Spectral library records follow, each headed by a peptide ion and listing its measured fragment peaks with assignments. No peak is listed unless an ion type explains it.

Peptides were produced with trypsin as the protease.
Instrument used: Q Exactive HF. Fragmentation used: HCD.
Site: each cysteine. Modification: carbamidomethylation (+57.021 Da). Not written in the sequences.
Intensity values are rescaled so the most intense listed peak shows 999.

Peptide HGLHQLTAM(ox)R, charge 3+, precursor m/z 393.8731
430.24=999 = y4-CH4SO
445.23=804 = b4
175.12=656 = y1
308.17=602 = b3
195.09=527 = b2
494.24=474 = y4
329.19=441 = y3-CH4SO
543.33=437 = y5-CH4SO
290.16=373 = b3-H2O
417.24=290 = a4
158.09=241 = y1-NH3
671.39=212 = y6-CH4SO
258.16=181 = y2-CH4SO
280.18=169 = a3
573.29=167 = b5
Conf.: firm